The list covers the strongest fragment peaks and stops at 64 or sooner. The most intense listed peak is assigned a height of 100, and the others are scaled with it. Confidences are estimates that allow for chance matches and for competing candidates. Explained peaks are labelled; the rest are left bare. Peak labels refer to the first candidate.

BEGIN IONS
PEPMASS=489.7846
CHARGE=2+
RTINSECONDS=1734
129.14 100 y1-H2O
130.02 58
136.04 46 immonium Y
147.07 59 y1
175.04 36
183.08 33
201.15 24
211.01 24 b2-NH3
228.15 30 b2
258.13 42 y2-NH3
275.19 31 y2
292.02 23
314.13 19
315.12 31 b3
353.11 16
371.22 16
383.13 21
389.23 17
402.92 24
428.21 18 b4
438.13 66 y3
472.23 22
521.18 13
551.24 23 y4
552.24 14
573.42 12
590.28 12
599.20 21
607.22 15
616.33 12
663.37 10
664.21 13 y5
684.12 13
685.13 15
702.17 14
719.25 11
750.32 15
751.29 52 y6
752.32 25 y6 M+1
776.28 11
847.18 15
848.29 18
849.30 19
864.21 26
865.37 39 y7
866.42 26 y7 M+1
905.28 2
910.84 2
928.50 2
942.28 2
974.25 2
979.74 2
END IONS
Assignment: INSLIYQK
Chance of being right: 99%
Not ruled out: none
PTMs: none | Precursor error: +0.1 ppm | Matched intensity: 52% | Species: Xenopus laevis | Neutral mass: 977.555 Da

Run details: Organism of origin: Xenopus laevis. Conditions of this sample: material: egg extract; extract: biotinylated H3.3 N-terminal tail peptide pull-down, streptavidin beads. The protein sample was treated with trypsin for digestion. Mass spectrometer: Orbitrap Fusion. Fragmentation method: HCD. Fragment m/z values are accurate only to about 0.5.